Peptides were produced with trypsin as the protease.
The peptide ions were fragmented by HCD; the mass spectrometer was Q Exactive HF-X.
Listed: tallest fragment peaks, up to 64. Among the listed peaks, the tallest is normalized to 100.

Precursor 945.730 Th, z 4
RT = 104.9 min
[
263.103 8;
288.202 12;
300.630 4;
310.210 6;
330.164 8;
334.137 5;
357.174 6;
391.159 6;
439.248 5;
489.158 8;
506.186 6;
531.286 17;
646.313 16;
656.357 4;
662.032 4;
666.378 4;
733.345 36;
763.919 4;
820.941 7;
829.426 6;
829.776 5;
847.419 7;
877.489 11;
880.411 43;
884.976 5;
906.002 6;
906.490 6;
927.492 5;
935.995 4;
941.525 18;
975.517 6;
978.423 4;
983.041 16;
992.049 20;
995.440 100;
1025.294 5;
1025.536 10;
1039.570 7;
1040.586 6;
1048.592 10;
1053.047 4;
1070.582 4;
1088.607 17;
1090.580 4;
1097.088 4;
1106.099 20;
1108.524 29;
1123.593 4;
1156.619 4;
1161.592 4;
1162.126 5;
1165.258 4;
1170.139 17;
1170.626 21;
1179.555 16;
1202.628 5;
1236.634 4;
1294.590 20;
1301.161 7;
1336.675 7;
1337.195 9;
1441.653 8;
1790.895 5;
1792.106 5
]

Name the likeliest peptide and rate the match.
ELDLRGYKIPVIENLGATLDQFDAIDFSDNEIR (confidence 99%)

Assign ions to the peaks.
263.10 [internal FD], 288.20 [y2], 310.21 [internal IPV], 330.16 [a3], 334.14 [internal FDA], 357.17 [internal IEN], 391.16 [internal DQF], 506.19 [internal DQFD], 531.29 [y4], 646.31 [y5], 666.38 [internal PVIENL], 733.35 [y6], 763.92 [b13++], 820.94 [b14++], 829.43 [b7-H2O], 847.42 [b7], 877.49 [b15++], 880.41 [y7], 906.00 [b16++], 941.53 [b17++], 975.52 [b8], 978.42 [y8-NH3], 983.04 [b18-H2O++], 992.05 [b18++], 995.44 [y8], 1039.57 [b19-H2O++], 1048.59 [b19++], 1070.58 [b9-H2O], 1088.61 [b9], 1097.09 [b20-H2O++], 1106.10 [b20++], 1108.52 [y9], 1170.14 [b21++], 1179.56 [y10], 1294.59 [y11], 1301.16 [b23++], 1336.68 [b24++], 1441.65 [y12]

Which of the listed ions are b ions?
b7, b8, b9, b13, b14, b15, b16, b17, b18, b19, b20, b21, b23 and b24.

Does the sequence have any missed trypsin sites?
Yes, 2: after R5 and K8.